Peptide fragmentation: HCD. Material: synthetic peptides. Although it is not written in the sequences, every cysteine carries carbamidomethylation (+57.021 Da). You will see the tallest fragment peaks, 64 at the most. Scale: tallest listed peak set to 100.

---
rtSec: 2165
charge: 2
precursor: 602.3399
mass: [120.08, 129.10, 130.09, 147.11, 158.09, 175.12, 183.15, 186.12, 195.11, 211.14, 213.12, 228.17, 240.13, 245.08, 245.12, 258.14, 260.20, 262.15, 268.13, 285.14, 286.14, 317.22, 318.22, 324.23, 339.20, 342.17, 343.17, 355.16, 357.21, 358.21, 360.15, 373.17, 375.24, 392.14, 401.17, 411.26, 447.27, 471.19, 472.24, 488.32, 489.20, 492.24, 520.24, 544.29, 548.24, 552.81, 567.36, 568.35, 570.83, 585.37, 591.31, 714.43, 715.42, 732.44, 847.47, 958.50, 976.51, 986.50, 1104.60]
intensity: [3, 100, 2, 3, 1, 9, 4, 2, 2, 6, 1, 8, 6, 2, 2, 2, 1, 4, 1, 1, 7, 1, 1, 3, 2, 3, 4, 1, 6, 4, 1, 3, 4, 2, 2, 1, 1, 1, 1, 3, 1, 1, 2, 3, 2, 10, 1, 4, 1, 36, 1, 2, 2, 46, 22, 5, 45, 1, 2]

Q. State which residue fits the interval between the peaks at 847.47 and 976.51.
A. Delta = 129.04; match: glutamate (E) (residue mass 129.04).

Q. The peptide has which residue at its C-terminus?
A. Arginine, R.

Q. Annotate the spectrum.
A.
175.12,y1 +R
262.15,y2 +S
375.24,y3 +L
488.32,y4 +L
585.37,y5 +P
732.44,y6 +F
847.47,y7 +D
976.51,y8 +E
1104.60,y9 +K
552.81,y9^2
228.17,b2 +VK
357.21,b3 +E
472.24,b4 +D
158.09,y1-NH3
245.12,y2-NH3
358.21,y3-NH3
567.36,y5-H2O
568.35,y5-NH3
714.43,y6-H2O
715.42,y6-NH3
958.50,y8-H2O
544.29,y9-NH3^2
211.14,b2-NH3
339.20,b3-H2O
240.13,KE-H2O internal
245.08,ED internal
258.14,KE internal
324.23,PLL internal
355.16,KED-H2O internal
360.15,DFP internal
373.17,KED internal
392.14,EDF internal
411.26,PLLS internal
489.20,EDFP internal
520.24,KEDF internal
120.08,Imm-F

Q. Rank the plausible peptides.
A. VKEDFPLLSR (confidence 99%)

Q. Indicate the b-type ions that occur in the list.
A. b2, b3 and b4.

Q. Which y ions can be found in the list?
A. y1, y2, y3, y4, y5, y6, y7, y8 and y9.